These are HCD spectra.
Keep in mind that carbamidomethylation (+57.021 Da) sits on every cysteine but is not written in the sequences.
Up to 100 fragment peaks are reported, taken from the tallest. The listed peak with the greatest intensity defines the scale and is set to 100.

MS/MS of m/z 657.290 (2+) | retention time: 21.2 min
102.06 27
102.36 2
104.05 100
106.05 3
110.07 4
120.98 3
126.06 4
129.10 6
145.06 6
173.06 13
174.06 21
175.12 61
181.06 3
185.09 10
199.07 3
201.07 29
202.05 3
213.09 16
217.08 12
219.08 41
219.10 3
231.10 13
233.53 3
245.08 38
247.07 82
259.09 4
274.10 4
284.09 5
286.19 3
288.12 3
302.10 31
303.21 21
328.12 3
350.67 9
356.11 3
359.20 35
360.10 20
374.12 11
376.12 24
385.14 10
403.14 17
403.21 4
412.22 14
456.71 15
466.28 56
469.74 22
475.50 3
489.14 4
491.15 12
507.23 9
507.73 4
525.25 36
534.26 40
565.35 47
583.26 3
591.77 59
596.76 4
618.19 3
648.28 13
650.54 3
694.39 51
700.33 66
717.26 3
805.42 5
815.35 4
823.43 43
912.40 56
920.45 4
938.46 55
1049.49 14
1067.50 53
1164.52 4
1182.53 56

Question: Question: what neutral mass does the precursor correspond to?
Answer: A neutral mass of 1312.565 Da follows from (m/z − 1.00728) × 2.

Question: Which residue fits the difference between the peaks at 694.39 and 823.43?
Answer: The residue matching the gap of 129.04 is glutamate (E), residue mass 129.04.

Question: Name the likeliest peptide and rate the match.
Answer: MDEDEEVYKR
Confidence: 99%
Not ruled out: -

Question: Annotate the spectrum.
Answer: 175.12 y1; 303.21 y2; 466.28 y3; 565.35 y4; 694.39 y5; 823.43 y6; 412.22 y6++; 938.46 y7; 469.74 y7++; 1067.50 y8; 534.26 y8++; 1182.53 y9; 591.77 y9++; 247.07 b2; 376.12 b3; 491.15 b4; 286.19 y2-NH3; 805.42 y6-H2O; 403.21 y6-H2O++; 920.45 y7-H2O; 1049.49 y8-H2O; 525.25 y8-H2O++; 1164.52 y9-H2O; 219.08 a2; 648.28 precursor-H2O++; 217.08 internal DE-CO; 231.10 internal EE-CO; 245.08 internal DE; 259.09 internal EE; 356.11 internal EDE-H2O; 360.10 internal DED; 374.12 internal EDE; 489.14 internal DEDE; 102.06 imm(E); 104.05 imm(M)

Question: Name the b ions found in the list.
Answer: b2, b3 and b4.

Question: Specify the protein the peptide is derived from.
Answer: Microfibrillar-associated protein 1 (MFAP1, P55081), residues 349 to 358.

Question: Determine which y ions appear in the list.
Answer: y1, y2, y3, y4, y5, y6, y7, y8 and y9.

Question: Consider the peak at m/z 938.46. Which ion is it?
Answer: Assignment for m/z 938.46: y7, i.e. the last 7 residues (DEEVYKR), charge 1+.